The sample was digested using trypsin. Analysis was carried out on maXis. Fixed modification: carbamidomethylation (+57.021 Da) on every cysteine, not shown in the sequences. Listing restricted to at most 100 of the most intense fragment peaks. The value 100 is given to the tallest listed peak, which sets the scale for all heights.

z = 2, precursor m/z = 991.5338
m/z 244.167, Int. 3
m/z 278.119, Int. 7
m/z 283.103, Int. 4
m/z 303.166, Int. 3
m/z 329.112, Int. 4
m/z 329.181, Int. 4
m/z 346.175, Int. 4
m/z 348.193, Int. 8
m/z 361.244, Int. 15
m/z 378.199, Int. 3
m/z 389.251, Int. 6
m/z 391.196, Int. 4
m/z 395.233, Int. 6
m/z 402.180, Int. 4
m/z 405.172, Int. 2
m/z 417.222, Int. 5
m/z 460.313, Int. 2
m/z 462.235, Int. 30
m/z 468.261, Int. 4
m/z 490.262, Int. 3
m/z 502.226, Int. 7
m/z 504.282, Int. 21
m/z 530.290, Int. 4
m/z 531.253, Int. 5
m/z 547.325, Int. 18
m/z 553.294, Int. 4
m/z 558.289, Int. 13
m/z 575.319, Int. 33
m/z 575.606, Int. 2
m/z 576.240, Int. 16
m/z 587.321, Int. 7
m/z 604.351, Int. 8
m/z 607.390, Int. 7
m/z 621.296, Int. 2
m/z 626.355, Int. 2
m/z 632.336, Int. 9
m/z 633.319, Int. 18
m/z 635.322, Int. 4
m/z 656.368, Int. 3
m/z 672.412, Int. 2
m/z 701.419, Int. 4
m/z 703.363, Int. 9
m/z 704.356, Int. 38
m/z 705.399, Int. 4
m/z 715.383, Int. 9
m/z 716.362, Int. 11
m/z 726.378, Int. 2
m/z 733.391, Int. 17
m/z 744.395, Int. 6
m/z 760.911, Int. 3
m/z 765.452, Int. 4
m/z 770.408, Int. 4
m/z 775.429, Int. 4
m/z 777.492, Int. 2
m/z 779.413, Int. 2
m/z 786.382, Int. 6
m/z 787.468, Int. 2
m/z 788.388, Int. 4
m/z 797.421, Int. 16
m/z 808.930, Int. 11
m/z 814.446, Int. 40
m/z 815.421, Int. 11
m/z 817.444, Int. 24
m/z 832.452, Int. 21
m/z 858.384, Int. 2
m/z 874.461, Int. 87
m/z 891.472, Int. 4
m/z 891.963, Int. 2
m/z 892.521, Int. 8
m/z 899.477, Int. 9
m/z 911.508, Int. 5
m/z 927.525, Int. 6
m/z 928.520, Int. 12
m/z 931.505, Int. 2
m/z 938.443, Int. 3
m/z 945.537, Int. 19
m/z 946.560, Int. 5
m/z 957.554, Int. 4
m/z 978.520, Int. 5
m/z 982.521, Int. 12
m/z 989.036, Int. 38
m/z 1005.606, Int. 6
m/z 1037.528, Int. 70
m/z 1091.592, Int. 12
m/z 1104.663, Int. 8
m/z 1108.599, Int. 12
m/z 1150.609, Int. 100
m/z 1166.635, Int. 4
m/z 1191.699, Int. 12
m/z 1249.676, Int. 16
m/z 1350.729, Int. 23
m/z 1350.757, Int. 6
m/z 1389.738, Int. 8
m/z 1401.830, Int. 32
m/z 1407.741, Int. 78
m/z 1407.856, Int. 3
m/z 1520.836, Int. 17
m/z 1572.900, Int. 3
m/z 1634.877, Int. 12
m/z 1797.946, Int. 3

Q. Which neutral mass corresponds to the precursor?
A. First m/z − 1.00728, then × 2: 1981.053 Da.

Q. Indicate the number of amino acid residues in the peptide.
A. 18 residues in total.

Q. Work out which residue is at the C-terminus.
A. Arginine [R].

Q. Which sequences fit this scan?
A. AIYNLGTVLYGLAEDTLR
Assignment confidence: confident, 99%
Other possibilities: n/a

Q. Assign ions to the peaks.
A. 348.193 b3, 389.251 y3, 391.196 internal-IYN, 462.235 b4, 504.282 y4, 547.325 a5, 558.289 b5-17, 575.319 b5, 632.336 b6, 633.319 y5, 704.356 y6, 715.383 b7-18, 716.362 b7-17, 733.391 b7, 760.911 y14^2+, 808.930 y15-18^2+, 814.446 b8-18, 815.421 b8-17, 817.444 y7, 832.452 b8, 874.461 y8, 899.477 y16^2+, 927.525 b9-18, 928.520 b9-17, 945.537 b9, 982.521 prec-18^2+, 1037.528 y9, 1091.592 b10-17, 1108.599 b10, 1150.609 y10, 1249.676 y11, 1350.729 y12, 1389.738 y13-18, 1407.741 y13, 1520.836 y14, 1634.877 y15, 1797.946 y16

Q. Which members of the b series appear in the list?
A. b3, b4, b5, b6, b7, b8, b9 and b10.

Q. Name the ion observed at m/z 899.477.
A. The ion y16^2+ accounts for m/z 899.477: the last 16 residues (YNLGTVLYGLAEDTLR), charge 2+.